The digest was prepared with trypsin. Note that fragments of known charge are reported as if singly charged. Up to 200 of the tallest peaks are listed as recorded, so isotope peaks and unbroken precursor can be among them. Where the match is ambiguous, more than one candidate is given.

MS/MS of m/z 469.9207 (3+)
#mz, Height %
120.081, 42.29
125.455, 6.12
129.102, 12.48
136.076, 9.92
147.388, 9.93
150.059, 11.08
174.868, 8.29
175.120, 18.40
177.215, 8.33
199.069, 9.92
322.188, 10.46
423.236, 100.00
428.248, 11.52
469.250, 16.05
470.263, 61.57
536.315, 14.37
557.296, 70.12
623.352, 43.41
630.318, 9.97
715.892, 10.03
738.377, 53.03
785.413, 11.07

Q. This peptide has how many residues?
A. 12 residues in total.

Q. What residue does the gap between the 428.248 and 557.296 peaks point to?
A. Peak-to-peak difference 129.048; matches glutamate (E), residue mass 129.043.

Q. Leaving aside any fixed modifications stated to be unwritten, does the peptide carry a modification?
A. No modification to report.

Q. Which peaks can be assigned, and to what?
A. 120.081 -> F immonium | 175.120 -> y1 | 322.188 -> y2 | 423.236 -> y3 | 428.248 -> b4 | 536.315 -> y4 | 557.296 -> b5 | 623.352 -> y5 | 738.377 -> y6 | 785.413 -> b7

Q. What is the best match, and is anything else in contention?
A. KGELEIDSLTFR - 0.99

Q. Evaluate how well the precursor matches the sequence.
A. Compared with the calculated m/z (469.9208), the error amounts to -0.2 ppm.

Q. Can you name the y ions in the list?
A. y1, y2, y3, y4, y5 and y6.